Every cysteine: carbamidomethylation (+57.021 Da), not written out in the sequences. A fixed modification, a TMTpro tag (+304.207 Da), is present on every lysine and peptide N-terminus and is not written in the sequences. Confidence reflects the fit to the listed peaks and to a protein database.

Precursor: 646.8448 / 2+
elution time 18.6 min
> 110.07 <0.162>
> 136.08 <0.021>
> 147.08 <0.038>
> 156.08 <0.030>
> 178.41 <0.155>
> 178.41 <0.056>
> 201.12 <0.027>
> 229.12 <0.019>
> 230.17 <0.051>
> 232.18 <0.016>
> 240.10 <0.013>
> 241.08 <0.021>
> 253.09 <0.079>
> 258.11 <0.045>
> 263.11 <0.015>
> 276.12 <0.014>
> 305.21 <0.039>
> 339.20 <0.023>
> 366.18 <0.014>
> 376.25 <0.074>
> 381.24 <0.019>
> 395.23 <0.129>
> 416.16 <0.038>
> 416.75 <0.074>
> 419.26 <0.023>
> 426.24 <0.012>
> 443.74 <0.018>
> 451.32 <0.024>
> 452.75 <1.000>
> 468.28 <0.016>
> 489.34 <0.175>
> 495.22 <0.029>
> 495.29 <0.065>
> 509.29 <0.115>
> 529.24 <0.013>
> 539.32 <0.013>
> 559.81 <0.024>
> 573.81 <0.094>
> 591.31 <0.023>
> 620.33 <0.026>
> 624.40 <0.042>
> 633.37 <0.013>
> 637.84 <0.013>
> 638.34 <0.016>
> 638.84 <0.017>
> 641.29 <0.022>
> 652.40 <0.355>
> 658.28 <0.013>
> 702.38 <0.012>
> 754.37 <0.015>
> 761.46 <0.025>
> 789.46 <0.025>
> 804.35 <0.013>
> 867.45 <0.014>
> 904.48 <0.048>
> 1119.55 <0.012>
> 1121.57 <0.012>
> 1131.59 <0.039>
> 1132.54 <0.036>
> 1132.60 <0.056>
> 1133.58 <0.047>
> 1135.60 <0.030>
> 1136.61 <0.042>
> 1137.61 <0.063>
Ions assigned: y1 +Q (147.08), y2 +E (276.12), y5 +HDL (641.29), y6 +Y (804.35), b1 +A (376.25), b2 +I (489.34), b3 +Y (652.40), b4 +H (789.46), b4++ (395.23), b5 +D (904.48), b5++ (452.75), b6++ +L (509.29), b7++ +E (573.81), y2-H2O (258.11), b5-H2O++ (443.74), a3 (624.40), a4 (761.46), precursor-H2O++ (637.84), int. DL-CO (201.12), int. DL (229.12), int. HD (253.09), int. HDL (366.18), int. YHD (416.16), int. HDLE (495.22), int. IYHD (529.24), imm(H) (110.07), imm(Y) (136.08), tag ion (305.21), precursor-H2O++ 13C (638.34), precursor-H2O++ 13C2 (638.84)
Shortlist:
- AIYHDLEQ, almost certain, 99%
Molecular formula: C52[13C]7H90N12[15N]2O18 | Calculated mass: 1291.6733 Da | Bond coverage: 7 of 7 | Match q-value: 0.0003 | Stretches of unproven order: none

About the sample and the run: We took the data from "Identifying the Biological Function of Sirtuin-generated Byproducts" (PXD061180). The sample was sourced from Homo sapiens. Sample details: strain: HCT116; material: cell lysate; extract: soluble fraction after 48-58 °C heat gradient; multiplexed treatments: water control, O-acetyl-ADP-ribose, ADP-ribose, nicotinamide, NAD, AMP (1 mM each). The digesting enzyme was trypsin. Instrument: Orbitrap Fusion Lumos, HCD.